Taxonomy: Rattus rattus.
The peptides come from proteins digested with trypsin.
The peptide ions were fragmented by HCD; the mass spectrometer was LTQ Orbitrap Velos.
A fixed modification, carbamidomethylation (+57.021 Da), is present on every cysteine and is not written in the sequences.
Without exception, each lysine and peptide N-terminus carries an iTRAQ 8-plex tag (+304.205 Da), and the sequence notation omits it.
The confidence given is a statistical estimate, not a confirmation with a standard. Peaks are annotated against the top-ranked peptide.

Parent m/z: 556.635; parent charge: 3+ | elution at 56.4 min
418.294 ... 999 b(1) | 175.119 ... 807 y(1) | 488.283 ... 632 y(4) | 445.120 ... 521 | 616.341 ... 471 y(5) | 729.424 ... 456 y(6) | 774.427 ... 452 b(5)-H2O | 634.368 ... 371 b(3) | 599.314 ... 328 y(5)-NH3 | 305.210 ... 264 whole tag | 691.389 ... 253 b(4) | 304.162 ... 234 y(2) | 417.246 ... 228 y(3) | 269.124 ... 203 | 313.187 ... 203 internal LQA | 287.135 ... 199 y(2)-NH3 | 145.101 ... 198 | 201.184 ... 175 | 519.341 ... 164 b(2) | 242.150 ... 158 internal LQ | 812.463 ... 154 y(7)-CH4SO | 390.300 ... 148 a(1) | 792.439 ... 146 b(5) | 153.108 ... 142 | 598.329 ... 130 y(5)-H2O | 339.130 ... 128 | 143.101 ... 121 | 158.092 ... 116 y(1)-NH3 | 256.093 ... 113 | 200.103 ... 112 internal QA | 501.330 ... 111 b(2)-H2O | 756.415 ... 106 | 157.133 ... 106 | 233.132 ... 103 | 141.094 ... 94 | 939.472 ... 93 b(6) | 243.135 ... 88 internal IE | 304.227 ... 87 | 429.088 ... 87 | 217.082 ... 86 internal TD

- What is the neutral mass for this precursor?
  Mass (neutral) 1666.883 Da, computed as (m/z − 1.00728) × 3.

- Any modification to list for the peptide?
  Yes. To be listed: oxidation on M6.

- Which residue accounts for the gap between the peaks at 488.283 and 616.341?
  Spacing 128.058 -> glutamine (Q), residue mass 128.059.

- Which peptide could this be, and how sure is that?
  ITDGTM(ox)LQAIER, 99%

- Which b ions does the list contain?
  b1, b2, b3, b4, b5 and b6.

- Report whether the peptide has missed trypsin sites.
  No missed cleavages.

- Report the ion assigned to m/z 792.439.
  The ion b(5) accounts for m/z 792.439: the first 5 residues (ITDGT), charge 1+.

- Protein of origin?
  Coatomer subunit gamma-2 (Copg2, D4ABY2, Rattus norvegicus), residues 131 to 142.